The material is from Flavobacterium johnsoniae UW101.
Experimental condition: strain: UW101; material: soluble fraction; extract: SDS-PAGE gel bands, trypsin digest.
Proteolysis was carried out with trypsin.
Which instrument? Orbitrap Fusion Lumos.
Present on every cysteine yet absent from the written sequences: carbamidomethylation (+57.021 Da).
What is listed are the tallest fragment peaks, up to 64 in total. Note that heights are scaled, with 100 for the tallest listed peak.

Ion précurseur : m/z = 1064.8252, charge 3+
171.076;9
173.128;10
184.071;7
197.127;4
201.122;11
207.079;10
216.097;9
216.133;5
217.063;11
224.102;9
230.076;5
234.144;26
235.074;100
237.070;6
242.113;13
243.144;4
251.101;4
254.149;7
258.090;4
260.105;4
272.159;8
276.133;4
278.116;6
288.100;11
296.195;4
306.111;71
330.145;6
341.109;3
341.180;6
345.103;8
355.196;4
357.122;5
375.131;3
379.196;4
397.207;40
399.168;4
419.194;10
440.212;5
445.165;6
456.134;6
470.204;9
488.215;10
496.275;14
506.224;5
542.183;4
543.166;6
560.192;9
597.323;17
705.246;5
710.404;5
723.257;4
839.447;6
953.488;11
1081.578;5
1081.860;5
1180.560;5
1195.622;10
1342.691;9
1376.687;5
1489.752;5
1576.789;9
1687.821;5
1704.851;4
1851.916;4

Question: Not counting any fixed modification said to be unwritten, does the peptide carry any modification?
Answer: Modified: yes (oxidation on M1).

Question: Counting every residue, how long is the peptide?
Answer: 27 residues.

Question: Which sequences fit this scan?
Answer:
#1 M[Oxidation]SALSISQNDDYFQSFFNKNELTVYSK | 0.99

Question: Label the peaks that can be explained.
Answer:
171.076  b2-CH4SO
173.128  internal LS-CO
201.122  internal LS
207.079  a2
216.097  internal SQ
216.133  y2-H2O
217.063  b2-H2O
230.076  internal ND
234.144  y2
235.074  b2
242.113  b3-CH4SO
243.144  internal NK
251.101  internal YS
254.149  internal SAL-H2O
272.159  internal SAL
276.133  internal FQ
278.116  a3
288.100  b3-H2O
306.111  b3
345.103  internal NDD
355.196  b4-CH4SO
379.196  y3-H2O
397.207  y3
419.194  b4
445.165  internal SQND
488.215  b5-H2O
496.275  y4
506.224  b5
597.323  y5
710.404  y6
839.447  y7
953.488  y8
1081.578  y9
1195.622  y10
1342.691  y11
1489.752  y12
1576.789  y13
1687.821  y14-NH3
1704.851  y14
1851.916  y15

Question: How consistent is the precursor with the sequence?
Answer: Error -6.9 ppm vs. calculated m/z 1064.8325.